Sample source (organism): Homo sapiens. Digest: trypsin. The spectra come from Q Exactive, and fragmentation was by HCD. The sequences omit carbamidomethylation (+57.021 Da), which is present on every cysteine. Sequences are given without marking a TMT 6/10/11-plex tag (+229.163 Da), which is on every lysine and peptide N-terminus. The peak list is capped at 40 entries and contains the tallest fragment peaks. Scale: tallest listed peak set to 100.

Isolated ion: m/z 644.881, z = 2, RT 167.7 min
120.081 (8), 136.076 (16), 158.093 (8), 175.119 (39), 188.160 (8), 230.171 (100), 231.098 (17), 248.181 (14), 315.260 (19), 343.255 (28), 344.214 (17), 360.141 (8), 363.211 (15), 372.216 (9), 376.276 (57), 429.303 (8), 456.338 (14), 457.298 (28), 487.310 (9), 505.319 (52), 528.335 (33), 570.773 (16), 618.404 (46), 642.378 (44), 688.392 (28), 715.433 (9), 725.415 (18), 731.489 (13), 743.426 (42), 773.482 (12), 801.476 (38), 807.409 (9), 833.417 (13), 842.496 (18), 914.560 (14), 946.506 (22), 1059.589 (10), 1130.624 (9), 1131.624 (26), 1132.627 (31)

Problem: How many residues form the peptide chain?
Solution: The peptide is 9 residues long.

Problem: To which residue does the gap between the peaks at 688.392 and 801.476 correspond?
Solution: Observed 113.084, residue mass 113.084, matched to leucine or isoleucine (L/I).

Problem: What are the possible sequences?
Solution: LMVDLLAER
How sure: high

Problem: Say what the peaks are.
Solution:
cleaved tag	230.171
y1	175.119
b5	801.476
b4	688.392
b1	343.255
y8	946.506
a1	315.260
b6	914.560
a5	773.482
y1-NH3	158.093

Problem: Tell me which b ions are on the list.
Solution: b1, b4, b5 and b6.

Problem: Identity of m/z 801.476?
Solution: At m/z 801.476 the ion is b5, which denotes the first 5 residues (LMVDL), charge 1+.